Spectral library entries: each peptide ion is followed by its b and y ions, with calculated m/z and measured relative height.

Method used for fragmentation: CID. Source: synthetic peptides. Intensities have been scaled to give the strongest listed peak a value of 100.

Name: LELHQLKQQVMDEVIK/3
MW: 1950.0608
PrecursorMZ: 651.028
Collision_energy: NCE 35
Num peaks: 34
243.134 15 b2
260.197 4 y2
311.171 1 b5++
356.218 3 b3
359.265 6 y3
431.761 6 b7++
481.255 3 y8++
488.308 28 y4
493.277 15 b4
495.790 15 b8++
545.284 8 y9++
559.819 22 b9++
603.335 18 y5
609.332 67 y10++
621.336 19 b5
665.874 28 y11++
674.874 4 b11++
729.903 22 y12++
732.387 31 b12++
734.420 100 b6
796.909 19 b13++
798.432 83 y13++
833.444 43 y7
846.443 44 b14++
854.974 67 y14++
862.515 25 b7
902.985 19 b15++
919.496 10 y15++
961.502 17 y8
990.573 3 b8
1089.561 8 y9
1118.632 1 b9
1217.656 3 y10
1330.740 1 y11

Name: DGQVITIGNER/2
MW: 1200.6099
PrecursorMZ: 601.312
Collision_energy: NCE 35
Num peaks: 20
175.119 1 y1
301.114 7 b3
304.162 1 y2
345.182 1 y6++
400.183 11 b4
401.725 3 y7++
418.204 5 y3
475.226 23 y4
513.267 14 b5
515.288 6 y9++
543.799 100 y10++
588.310 5 y5
614.314 5 b6
689.358 29 y6
727.398 9 b7
784.420 5 b8
802.442 23 y7
898.463 1 b9
901.510 8 y8
1027.505 4 b10

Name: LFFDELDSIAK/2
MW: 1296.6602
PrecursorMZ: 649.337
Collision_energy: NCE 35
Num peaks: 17
218.150 3 y2
261.160 26 b2
331.234 1 y3
408.228 6 b3
418.266 11 y4
519.261 15 y9++
523.255 5 b4
533.293 14 y5
592.795 8 y10++
765.382 6 b6
775.420 10 y7
880.409 5 b7
890.447 27 y8
1037.515 100 y9
1080.525 2 b9
1151.562 3 b10
1184.583 3 y10

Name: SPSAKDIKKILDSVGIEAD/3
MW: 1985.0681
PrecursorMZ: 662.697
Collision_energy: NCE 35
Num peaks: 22
205.082 4 y2
334.124 4 y3
504.230 2 y5
534.824 2 b10++
586.283 13 b6
591.366 10 b11++
603.298 5 y6
644.361 4 y12++
648.880 12 b12++
690.330 3 y7
692.396 4 b13++
699.367 1 b7
700.903 22 y13++
741.930 22 b14++
770.441 14 b15++
805.357 2 y8
827.462 66 b8
857.983 1 y16++
891.504 100 b17++
901.499 4 y17++
918.441 3 y9
927.023 25 b18++

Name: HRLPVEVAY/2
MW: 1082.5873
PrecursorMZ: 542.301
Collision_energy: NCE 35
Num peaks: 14
182.081 3 y1
253.118 5 y2
294.167 2 b2
352.187 2 y3
366.711 9 b6++
407.251 3 b3
416.245 60 b7++
451.764 100 b8++
603.373 3 b5
677.350 1 y6
732.415 8 b6
790.435 2 y7
831.484 10 b7
902.521 5 b8

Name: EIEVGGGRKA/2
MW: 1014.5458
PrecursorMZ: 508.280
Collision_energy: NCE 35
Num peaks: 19
218.150 2 y2
243.134 11 b2
244.651 1 y5++
273.161 4 y6++
322.696 21 y7++
372.177 24 b3
374.251 2 y3
387.217 41 y8++
399.709 3 b8++
431.272 7 y4
443.759 25 y9++
463.756 12 b9++
471.245 8 b4
488.294 20 y5
528.266 4 b5
545.315 100 y6
644.384 50 y7
773.426 32 y8
798.410 2 b8

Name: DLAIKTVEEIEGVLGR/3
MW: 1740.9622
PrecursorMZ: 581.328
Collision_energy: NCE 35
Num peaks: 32
175.119 1 y1
229.118 6 b2
232.140 27 y2
300.155 7 b3
315.682 4 y6++
345.224 27 y3
372.224 4 y7++
413.239 7 b4
436.745 2 y8++
444.293 15 y4
500.271 12 b9++
501.314 100 y5
541.334 3 b5
556.814 46 b10++
621.335 40 b11++
630.357 48 y6
642.382 2 b6
649.846 18 b12++
665.372 11 y12++
699.380 64 b13++
721.914 14 y13++
741.451 6 b7
743.441 3 y7
755.922 75 b14++
757.433 35 y14++
784.432 6 b15++
870.493 5 b8
872.484 2 y8
999.536 28 b9
1001.526 2 y9
1112.620 6 b10
1298.684 2 b12